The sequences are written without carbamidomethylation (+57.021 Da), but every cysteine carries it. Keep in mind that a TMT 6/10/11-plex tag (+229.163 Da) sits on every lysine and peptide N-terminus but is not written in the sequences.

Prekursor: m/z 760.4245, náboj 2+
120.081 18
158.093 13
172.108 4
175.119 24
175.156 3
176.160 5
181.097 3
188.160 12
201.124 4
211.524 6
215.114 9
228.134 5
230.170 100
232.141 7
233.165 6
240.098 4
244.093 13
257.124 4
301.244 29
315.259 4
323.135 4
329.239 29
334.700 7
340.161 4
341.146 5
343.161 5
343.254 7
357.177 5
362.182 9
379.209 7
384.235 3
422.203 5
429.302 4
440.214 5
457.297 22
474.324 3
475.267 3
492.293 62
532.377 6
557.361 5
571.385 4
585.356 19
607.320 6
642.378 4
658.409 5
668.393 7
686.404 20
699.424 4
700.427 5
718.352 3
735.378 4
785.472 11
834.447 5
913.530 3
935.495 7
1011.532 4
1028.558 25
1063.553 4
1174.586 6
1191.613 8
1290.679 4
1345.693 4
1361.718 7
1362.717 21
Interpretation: VQQTVQDLFGR
Estimated confidence: almost certain, 99%
Modified residues: only the fixed ones
Elemental formula: C64[13C]4H111N18[15N]O20
Monoisotopic mass: 1518.8357 Da
Precursor error: -0.8 ppm
Backbone bonds with an ion: 10 of 10
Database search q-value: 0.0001
From protein: Stress-70 protein, mitochondrial (Hspa9, P38647)
Protein's organism: Mus musculus
What each peak is:
imm(F) 120.081
y1-17 158.093
y1 175.119
TV internal 201.124
y2-17 215.114
VQ internal 228.134
whole tag 230.170
y2 232.141
QD internal 244.093
QQ internal 257.124
a1 301.244
b1 329.239
VQD internal 343.161
QDL internal 357.177
y3-17 362.182
y3 379.209
a2 429.302
b2 457.297
y4-17 475.267
y4 492.293
a3 557.361
b3 585.356
y5 607.320
a4 658.409
b4-18 668.393
b4 686.404
y6-17 718.352
y6 735.378
b5 785.472
y7 834.447
b6 913.530
y8 935.495
b7-17 1011.532
b7 1028.558
y9 1063.553
y10-17 1174.586
y10 1191.613

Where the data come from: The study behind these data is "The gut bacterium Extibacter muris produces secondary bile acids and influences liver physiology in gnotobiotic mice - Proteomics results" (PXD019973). The sample material stems from Mus musculus. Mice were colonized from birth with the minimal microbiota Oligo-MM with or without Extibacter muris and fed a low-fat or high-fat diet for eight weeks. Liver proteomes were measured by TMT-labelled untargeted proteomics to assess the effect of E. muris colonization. Experimental condition: material: liver. The protein sample was treated with trypsin for digestion. The measurements were made on Q Exactive HF.